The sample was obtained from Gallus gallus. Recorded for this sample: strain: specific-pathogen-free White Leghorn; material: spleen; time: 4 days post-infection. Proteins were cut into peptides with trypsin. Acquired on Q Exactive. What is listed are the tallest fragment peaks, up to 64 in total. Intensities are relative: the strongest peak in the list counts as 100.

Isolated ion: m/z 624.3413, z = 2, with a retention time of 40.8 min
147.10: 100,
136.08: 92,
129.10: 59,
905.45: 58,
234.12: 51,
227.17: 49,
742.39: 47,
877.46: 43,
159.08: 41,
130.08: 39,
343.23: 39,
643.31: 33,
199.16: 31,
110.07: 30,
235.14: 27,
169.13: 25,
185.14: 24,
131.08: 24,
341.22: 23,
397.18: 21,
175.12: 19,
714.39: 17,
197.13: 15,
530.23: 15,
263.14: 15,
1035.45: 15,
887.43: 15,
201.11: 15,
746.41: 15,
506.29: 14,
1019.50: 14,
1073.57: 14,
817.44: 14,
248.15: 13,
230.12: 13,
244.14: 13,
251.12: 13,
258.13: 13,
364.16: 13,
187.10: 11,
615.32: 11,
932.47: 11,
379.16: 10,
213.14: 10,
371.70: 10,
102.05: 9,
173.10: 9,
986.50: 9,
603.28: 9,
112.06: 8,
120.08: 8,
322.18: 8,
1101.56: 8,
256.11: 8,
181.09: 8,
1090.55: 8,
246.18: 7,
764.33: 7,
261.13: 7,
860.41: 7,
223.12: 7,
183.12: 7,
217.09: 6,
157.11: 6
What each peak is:
136.08: imm(Y)
244.14: a2
246.18: y2
343.23: y3
371.70: b7^2
506.29: y4
530.23: b5
615.32: a6
643.31: b6
714.39: a7
742.39: b7
877.46: a8
887.43: b8-H2O
905.45: b8
1073.57: y10-H2O
1101.56: b10
Interpretation: RDGSNIVYPVK
Reliability: 99%
Next best: none
Calculated mass: 1246.6670 Da
Precursor error: +0.9 ppm
Matched intensity: 33%
Backbone bonds with an ion: 6 of 10
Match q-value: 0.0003
Source protein: DnaJ heat shock protein family (Hsp40) member B4 (DNAJB4, F1NKV0)
Species: Gallus gallus